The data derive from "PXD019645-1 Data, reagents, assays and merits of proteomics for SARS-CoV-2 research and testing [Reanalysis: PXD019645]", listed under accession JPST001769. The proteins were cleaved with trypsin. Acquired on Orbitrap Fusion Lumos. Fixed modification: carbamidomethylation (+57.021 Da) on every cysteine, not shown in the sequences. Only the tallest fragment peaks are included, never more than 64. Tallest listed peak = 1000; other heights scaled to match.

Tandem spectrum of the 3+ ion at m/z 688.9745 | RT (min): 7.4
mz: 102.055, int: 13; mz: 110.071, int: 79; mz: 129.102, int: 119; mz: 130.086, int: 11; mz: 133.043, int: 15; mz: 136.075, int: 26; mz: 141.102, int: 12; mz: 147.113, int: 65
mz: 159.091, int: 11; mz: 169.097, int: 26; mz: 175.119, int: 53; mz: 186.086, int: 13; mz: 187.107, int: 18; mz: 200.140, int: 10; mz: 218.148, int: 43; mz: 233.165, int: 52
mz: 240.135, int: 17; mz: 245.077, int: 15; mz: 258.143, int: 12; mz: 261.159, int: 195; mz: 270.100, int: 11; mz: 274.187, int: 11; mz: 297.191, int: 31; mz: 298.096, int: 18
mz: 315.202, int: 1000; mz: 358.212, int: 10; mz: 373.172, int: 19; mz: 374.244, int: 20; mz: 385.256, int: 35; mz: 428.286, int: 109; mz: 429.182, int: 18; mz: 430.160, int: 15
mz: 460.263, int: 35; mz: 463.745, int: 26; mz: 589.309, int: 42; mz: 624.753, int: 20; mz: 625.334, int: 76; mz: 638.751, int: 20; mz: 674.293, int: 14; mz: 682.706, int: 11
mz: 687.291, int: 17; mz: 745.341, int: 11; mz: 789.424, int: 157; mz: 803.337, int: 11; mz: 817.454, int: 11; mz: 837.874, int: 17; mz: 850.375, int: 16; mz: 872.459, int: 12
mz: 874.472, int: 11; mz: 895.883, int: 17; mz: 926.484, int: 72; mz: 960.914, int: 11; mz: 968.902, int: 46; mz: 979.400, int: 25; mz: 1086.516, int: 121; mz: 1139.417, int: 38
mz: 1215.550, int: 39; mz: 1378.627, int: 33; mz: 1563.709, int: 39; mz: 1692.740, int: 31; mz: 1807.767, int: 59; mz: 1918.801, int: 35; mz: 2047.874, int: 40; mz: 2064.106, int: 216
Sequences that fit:
1. KEDEGQYECHVTEWVR 99%
Modifications: only the fixed ones | Chemical formula: C88H129N25O31S | Calculated monoisotopic mass: 2063.9007 Da | Precursor error: +0.5 ppm | Bonds covered: 13 of 15
Peak labels: imm. E 102.055, imm. H 110.071, imm. C(cam) 133.043, imm. Y 136.075, imm. W 159.091, y1 175.119, b2-H2O 240.135, b2 258.143, y2 274.187, b3 373.172, y3 460.263, y7²⁺ 463.745, y4 589.309, b10²⁺ 638.751, b6 687.291, y11-NH3²⁺ 745.341, y6 789.424, b13²⁺ 803.337, y13-H2O²⁺ 837.874, y14-NH3²⁺ 895.883, y7 926.484, y15²⁺ 968.902, b8 979.400, y8 1086.516, b9 1139.417, y9 1215.550, y10 1378.627, y12 1563.709, y13 1692.740, y14 1807.767, y15-H2O 1918.801